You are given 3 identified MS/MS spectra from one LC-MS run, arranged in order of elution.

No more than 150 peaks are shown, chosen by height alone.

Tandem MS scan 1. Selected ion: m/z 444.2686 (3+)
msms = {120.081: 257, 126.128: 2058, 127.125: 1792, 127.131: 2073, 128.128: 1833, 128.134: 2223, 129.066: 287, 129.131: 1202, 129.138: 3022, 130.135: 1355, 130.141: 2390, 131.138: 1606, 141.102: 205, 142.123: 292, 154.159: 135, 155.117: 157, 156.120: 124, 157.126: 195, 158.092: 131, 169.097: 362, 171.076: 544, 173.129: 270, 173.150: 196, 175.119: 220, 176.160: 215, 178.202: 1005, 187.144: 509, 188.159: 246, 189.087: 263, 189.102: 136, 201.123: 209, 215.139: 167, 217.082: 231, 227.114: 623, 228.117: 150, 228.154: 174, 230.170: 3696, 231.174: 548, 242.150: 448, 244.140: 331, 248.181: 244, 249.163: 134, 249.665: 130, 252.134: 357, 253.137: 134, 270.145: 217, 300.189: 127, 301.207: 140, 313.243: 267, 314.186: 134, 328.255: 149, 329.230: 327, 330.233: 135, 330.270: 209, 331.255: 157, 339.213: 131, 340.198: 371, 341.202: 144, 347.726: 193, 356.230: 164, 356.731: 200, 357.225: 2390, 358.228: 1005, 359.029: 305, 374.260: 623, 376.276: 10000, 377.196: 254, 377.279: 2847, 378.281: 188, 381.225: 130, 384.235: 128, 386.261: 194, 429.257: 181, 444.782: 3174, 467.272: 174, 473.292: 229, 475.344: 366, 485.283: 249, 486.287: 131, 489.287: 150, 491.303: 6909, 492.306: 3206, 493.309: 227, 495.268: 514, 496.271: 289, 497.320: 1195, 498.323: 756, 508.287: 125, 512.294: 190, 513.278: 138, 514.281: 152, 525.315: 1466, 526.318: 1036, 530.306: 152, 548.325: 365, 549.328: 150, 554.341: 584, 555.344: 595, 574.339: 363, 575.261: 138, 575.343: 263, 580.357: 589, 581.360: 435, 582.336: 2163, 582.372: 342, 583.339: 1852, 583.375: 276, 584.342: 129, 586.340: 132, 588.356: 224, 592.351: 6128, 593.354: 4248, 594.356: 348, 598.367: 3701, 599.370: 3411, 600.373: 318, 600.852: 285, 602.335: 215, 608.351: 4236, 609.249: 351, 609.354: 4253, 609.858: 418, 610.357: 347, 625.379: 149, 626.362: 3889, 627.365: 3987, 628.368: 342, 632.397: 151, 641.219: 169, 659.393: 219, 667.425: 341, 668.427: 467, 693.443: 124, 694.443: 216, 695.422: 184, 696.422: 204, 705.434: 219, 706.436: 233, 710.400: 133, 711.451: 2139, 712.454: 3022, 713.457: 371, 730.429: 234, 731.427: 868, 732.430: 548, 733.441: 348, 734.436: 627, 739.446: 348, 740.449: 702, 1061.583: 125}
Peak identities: {"376.276": "y1", "491.303": "y2", "592.351": "y3", "705.434": "y4", "609.354": "y9++", "201.123": "b2", "357.225": "b3", "525.315": "b5", "626.362": "b6", "739.446": "b7", "473.292": "y2-H2O", "574.339": "y3-H2O", "339.213": "b3-H2O", "340.198": "b3-NH3", "508.287": "b5-NH3", "608.351": "b6-H2O", "173.129": "a2", "329.230": "a3", "497.320": "a5", "598.367": "a6", "711.451": "a7", "141.102": "int. PA-CO", "169.097": "int. PA", "187.144": "int. TI-CO", "189.087": "int. TD-CO", "215.139": "int. TI", "217.082": "int. TD", "244.140": "int. SR", "252.134": "int. PAT-H2O", "270.145": "int. PAT", "230.170": "intact tag", "126.128": "tag reporter", "127.125": "tag reporter", "127.131": "tag reporter", "128.128": "tag reporter", "128.134": "tag reporter", "129.131": "tag reporter", "129.138": "tag reporter", "130.135": "tag reporter", "130.141": "tag reporter", "131.138": "tag reporter", "231.174": "intact tag 13C", "253.137": "int. PAT-H2O 13C", "330.233": "a3 13C", "341.202": "b3-NH3 13C", "358.228": "b3 13C", "377.279": "y1 13C", "378.281": "y1 13C2", "492.306": "y2 13C", "493.309": "y2 13C2", "498.323": "a5 13C", "526.318": "b5 13C", "575.343": "y3-H2O 13C", "593.354": "y3 13C", "594.356": "y3 13C2", "609.858": "y9++ 13C", "610.357": "y9++ 13C2"}
Candidates, best first:
  LSRPATITDK(tmt), 99%
Mods: a TMT 6/10/11-plex tag on K10 | Error: +1.6 ppm | Matched intensity: 69% | Taxon: Mus musculus | Neutral mass: 1329.784 Da

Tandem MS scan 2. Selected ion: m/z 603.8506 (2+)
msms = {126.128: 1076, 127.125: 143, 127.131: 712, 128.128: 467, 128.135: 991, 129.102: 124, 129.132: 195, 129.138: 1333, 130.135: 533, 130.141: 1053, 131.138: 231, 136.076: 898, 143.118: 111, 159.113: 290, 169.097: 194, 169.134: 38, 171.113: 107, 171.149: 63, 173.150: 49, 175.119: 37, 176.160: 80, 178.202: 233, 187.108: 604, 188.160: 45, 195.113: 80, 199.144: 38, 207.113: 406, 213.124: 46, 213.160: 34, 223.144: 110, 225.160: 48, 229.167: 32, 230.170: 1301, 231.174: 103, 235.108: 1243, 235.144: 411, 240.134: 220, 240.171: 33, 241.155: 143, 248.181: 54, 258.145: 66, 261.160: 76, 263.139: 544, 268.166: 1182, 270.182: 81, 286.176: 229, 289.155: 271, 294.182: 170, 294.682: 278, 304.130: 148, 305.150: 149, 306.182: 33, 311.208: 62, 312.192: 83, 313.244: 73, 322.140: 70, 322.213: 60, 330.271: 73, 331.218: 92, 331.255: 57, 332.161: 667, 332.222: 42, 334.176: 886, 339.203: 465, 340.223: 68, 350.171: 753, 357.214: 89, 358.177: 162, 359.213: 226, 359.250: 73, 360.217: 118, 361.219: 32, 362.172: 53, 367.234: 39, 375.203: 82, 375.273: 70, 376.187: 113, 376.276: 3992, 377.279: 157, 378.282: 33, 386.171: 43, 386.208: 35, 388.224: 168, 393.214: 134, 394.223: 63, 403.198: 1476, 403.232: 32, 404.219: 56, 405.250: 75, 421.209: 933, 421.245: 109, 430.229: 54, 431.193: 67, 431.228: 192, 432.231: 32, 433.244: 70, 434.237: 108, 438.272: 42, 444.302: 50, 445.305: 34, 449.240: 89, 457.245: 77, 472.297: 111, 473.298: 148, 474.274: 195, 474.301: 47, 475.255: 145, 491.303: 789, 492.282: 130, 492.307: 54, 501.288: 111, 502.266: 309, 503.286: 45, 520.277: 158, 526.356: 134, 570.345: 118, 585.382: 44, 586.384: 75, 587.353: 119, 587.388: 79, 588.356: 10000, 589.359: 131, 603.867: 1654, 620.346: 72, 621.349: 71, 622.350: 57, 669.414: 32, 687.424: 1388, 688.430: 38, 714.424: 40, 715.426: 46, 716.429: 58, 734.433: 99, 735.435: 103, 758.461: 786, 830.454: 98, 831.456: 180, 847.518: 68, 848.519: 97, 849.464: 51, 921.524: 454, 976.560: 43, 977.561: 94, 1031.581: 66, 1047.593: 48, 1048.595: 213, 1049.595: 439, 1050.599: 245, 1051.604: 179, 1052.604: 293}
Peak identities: {"376.276": "y1", "491.303": "y2", "588.356": "y3", "687.424": "y4", "758.461": "y5", "921.524": "y6", "187.108": "b2", "286.176": "b3", "449.240": "b4", "520.277": "b5", "359.250": "y1-NH3", "474.274": "y2-NH3", "570.345": "y3-H2O", "669.414": "y4-H2O", "169.097": "b2-H2O", "268.166": "b3-H2O", "431.228": "b4-H2O", "502.266": "b5-H2O", "159.113": "a2", "421.245": "a4", "492.282": "a5", "143.118": "int. AV-CO", "171.113": "int. AV", "207.113": "int. YA-CO", "235.108": "int. YA", "235.144": "int. VY-CO", "263.139": "int. VY", "332.161": "int. SVY-H2O", "334.176": "int. VYA", "350.171": "int. SVY", "421.209": "int. SVYA", "433.244": "int. VYAV", "136.076": "imm Y", "230.170": "intact tag", "126.128": "tag reporter", "127.125": "tag reporter", "127.131": "tag reporter", "128.128": "tag reporter", "128.135": "tag reporter", "129.132": "tag reporter", "129.138": "tag reporter", "130.135": "tag reporter", "130.141": "tag reporter", "131.138": "tag reporter", "231.174": "intact tag 13C", "377.279": "y1 13C", "378.282": "y1 13C2", "432.231": "b4-H2O 13C", "492.307": "y2 13C", "589.359": "y3 13C", "688.430": "y4 13C"}
Candidates, best first:
  VSVYAVPDK(tmt), 99%
Mods: a TMT 6/10/11-plex tag on K9 | Error: +0.6 ppm | Matched intensity: 74% | Neutral mass: 1205.687 Da

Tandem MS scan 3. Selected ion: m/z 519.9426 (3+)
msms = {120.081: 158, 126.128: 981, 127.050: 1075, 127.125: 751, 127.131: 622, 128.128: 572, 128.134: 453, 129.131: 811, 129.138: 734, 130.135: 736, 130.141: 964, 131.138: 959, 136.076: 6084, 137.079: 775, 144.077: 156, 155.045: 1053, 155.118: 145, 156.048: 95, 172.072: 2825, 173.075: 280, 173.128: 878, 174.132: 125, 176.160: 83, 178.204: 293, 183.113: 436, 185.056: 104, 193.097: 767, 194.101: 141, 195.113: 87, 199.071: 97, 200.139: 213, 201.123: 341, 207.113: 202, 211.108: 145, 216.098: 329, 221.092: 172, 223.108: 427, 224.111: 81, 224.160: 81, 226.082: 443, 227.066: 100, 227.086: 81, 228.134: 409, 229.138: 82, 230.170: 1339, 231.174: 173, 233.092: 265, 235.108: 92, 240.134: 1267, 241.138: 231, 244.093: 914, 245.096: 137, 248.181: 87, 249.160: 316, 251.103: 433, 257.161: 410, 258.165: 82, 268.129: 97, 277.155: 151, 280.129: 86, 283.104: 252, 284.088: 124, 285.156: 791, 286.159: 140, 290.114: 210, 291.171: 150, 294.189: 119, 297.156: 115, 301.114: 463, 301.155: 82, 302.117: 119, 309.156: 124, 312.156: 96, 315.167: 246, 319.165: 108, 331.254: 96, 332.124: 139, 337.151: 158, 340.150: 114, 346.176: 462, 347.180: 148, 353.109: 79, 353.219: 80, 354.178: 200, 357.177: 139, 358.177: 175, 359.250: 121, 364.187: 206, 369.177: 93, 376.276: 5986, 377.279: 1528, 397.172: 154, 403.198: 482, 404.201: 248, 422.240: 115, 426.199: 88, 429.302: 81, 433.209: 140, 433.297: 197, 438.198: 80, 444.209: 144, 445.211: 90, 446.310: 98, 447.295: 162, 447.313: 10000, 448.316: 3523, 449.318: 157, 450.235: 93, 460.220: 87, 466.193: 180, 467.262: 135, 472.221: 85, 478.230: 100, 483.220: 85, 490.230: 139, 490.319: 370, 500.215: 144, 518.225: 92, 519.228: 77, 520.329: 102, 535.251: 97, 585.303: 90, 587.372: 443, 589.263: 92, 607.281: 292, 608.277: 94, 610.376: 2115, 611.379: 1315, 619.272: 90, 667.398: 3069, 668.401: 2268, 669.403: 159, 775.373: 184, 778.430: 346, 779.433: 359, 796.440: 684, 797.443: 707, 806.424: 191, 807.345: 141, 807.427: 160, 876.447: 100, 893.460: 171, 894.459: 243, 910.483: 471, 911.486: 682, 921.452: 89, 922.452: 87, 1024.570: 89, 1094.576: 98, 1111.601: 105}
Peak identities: {"376.276": "y1", "447.313": "y2", "224.160": "y2++", "610.376": "y3", "667.398": "y4", "796.440": "y5", "910.483": "y6", "172.072": "b2", "285.156": "b3", "535.251": "b5", "359.250": "y1-NH3", "429.302": "y2-H2O", "778.430": "y5-H2O", "893.460": "y6-NH3", "155.045": "b2-NH3", "268.129": "b3-NH3", "518.225": "b5-NH3", "144.077": "a2", "257.161": "a3", "173.128": "int. SL-CO", "183.113": "int. SL-H2O", "193.097": "int. GY-CO", "200.139": "int. NI-CO", "201.123": "int. SL", "207.113": "int. YA-CO", "216.098": "int. NE-CO", "221.092": "int. GY", "223.108": "int. YS-CO", "226.082": "int. NE-H2O", "228.134": "int. NI", "233.092": "int. YS-H2O", "235.108": "int. YA", "244.093": "int. NE", "249.160": "int. IY-CO", "251.103": "int. YS", "277.155": "int. IY", "283.104": "int. NEG-H2O", "297.156": "int. SLN-H2O", "301.114": "int. NEG", "315.167": "int. SLN", "346.176": "int. IYS-H2O", "357.177": "int. LNE", "364.187": "int. IYS", "444.209": "int. SLNE", "478.230": "int. NIYS", "136.076": "imm Y", "230.170": "intact tag", "126.128": "tag reporter", "127.125": "tag reporter", "127.131": "tag reporter", "128.128": "tag reporter", "128.134": "tag reporter", "129.131": "tag reporter", "129.138": "tag reporter", "130.135": "tag reporter", "130.141": "tag reporter", "131.138": "tag reporter", "137.079": "imm Y 13C", "156.048": "b2-NH3 13C", "173.075": "b2 13C", "174.132": "int. SL-CO 13C", "194.101": "int. GY-CO 13C", "224.111": "int. YS-CO 13C", "227.086": "int. NE-H2O 13C", "229.138": "int. NI 13C", "231.174": "intact tag 13C", "245.096": "int. NE 13C", "258.165": "a3 13C", "286.159": "b3 13C", "302.117": "int. NEG 13C", "347.180": "int. IYS-H2O 13C", "377.279": "y1 13C", "445.211": "int. SLNE 13C", "448.316": "y2 13C", "449.318": "y2 13C2", "611.379": "y3 13C", "668.401": "y4 13C", "669.403": "y4 13C2", "797.443": "y5 13C"}
Candidates, best first:
  GNIYSLNEGYAK(tmt), 99%
Mods: a TMT 6/10/11-plex tag on K12 | Error: +1.4 ppm | Matched intensity: 83% | Neutral mass: 1556.806 Da

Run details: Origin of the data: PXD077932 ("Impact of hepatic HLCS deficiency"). Taxon: Mus musculus. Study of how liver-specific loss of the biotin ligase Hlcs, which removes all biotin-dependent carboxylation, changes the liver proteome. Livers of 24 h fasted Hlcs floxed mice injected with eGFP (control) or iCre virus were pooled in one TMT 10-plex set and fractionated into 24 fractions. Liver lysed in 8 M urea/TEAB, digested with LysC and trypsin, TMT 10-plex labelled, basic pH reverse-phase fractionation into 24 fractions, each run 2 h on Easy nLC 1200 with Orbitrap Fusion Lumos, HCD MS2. Proteins were cut into peptides with trypsin. The mass spectrometer used was Orbitrap Fusion Lumos, with HCD as the fragmentation method.